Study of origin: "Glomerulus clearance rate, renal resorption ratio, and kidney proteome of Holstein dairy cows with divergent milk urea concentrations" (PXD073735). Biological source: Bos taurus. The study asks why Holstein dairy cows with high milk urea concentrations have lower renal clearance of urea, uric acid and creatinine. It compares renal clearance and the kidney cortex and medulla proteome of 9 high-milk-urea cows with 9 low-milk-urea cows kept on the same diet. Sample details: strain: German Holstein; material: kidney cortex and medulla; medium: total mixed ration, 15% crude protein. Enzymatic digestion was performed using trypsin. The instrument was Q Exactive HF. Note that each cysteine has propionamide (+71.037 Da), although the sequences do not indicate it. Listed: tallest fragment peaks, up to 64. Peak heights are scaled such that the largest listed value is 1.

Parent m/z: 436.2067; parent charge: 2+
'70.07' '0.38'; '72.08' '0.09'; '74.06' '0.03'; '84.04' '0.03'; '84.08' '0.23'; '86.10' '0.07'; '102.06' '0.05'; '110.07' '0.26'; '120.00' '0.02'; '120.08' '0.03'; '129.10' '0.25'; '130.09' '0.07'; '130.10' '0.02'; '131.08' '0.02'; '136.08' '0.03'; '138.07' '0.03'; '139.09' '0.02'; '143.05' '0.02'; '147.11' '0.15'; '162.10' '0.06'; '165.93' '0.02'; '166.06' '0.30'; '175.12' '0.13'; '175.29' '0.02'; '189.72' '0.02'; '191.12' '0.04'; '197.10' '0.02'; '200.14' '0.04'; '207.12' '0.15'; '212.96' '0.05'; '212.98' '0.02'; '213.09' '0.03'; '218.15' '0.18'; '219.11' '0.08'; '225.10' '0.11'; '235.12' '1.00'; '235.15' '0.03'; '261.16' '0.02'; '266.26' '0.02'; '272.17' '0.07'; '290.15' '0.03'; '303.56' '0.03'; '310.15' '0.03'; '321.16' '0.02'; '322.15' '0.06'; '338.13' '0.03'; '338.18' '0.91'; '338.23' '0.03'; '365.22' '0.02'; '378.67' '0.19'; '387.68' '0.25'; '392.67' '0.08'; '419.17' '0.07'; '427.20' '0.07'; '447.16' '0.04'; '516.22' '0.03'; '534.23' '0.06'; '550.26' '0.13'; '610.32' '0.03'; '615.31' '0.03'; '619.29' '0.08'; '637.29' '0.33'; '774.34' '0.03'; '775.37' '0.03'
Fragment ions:
mz,ion
175.12,y1
338.18,y2
550.26,y4
637.29,y5
774.34,y6
387.68,y6^2
235.12,b2
322.15,b3
534.23,b5
321.16,y2-NH3
619.29,y5-H2O
310.15,y5-H2O^2
378.67,y6-H2O^2
516.22,b5-H2O
207.12,a2
427.20,precursor-H2O^2
197.10,int(HS-CO)
213.09,int(PD)
225.10,int(HS)
70.07,immonium P
110.07,immonium H
136.08,immonium Y
Match: PHSPDYR, probability 95%
Calculated mass: 870.3984 Da
Mass error: +0.5 ppm
Cleavages seen: 5 of 6
Protein: inorganic diphosphatase (PPA2, A0A3Q1LXA8)
Species: Bos taurus
Neutral mass: 870.399 Da
Specificity: one end was not made by the enzyme
Order taken from the database: P4-D5